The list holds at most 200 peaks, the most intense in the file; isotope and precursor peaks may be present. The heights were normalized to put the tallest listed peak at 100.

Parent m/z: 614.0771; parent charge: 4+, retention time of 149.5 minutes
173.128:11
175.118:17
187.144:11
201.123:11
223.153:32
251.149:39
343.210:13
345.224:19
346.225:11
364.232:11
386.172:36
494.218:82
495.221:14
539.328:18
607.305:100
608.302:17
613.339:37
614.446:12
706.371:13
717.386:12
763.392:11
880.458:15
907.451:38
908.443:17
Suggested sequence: HIISEDALTKDPILSGGVIC(mmts)LGR
Probability correct: 0.90
Mods: methylthio (MMTS) blocking on C20
Mass error: -1.0 ppm
Explained intensity: 69%
Bond coverage: 10 of 22
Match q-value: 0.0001
Organism: Saccharomyces cerevisiae
Order not shown by the fragments: H1-I2, S4-I13, S15-G16, L21-G22
Annotation: 607.305 (y5), 494.218 (y4), 251.149 (b2), 907.451 (y9), 223.153 (a2), 345.224 (y3), 175.118 (y1), 495.221 (y4 M+1), 706.371 (y6), 717.386 (b13 2+), 173.128 (int. IS-CO), 364.232 (b3), 763.392 (y7), 201.123 (int. IS)

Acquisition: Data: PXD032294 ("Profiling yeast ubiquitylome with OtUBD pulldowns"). Species sampled: Saccharomyces cerevisiae. Recorded for this sample: material: whole cell lysate, affinity pulldown eluate; medium: YPD; time: mid-exponential phase. Proteins were digested with trypsin. Spectrometer: Q Exactive.